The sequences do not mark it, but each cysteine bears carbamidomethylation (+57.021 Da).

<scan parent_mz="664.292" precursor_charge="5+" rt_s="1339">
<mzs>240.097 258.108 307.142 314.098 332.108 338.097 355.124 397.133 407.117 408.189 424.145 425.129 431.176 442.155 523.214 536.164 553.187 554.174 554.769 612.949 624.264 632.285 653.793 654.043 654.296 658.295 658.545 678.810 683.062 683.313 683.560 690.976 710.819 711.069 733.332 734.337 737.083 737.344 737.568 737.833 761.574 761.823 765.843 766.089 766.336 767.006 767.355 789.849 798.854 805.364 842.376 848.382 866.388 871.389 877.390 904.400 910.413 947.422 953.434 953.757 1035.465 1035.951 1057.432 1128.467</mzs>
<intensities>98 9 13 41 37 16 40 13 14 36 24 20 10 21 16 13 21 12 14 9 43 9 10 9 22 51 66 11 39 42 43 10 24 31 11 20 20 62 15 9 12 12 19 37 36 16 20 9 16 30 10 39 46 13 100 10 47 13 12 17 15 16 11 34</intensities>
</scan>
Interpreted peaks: 240.097 is b2-18; 258.108 is b2; 307.142 is y2; 314.098 is internal-DSE-18; 332.108 is internal-DSE; 355.124 is b3-18; 408.189 is y3; 431.176 is internal-DSEV; 442.155 is b4-18; 523.214 is y4; 554.769 is y9^2; 624.264 is y5; 733.332 is y18^3; 734.337 is y12^2; 737.344 is y6; 789.849 is y13-18^2; 798.854 is y13^2; 805.364 is y20^3; 848.382 is y21^3; 866.388 is y7; 877.390 is y22^3; 910.413 is y23^3; 953.434 is y24^3; 1035.465 is y17^2
What it could be:
1. EQDSEVSEDTKSEEKETEENKELTDTCK (prob. 99%)
Monoisotopic mass: 3316.4260 Da
Explained intensity: 49%
Protein's organism: Homo sapiens
Residues whose order the peaks leave open: E1-Q2, D3-S4, D9-T10, S12-K15, T17-E19, N20-K21, C27-K28

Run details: Species: Homo sapiens. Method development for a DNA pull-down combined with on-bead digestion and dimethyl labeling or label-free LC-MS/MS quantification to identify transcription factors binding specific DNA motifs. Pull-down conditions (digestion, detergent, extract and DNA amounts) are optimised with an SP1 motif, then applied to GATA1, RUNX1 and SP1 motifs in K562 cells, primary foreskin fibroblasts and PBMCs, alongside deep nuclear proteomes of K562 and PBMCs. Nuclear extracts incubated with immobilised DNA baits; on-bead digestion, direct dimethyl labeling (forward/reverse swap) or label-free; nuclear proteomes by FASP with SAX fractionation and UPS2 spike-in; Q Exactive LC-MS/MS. The sample: strain: K562; treatment: none (nuclear proteome); extract: nuclear extract, FASP digest; method: label-free, SAX fractionation; fraction: SAX pH 3. Enzyme used for proteolysis: trypsin. The experiment used HCD for fragmentation.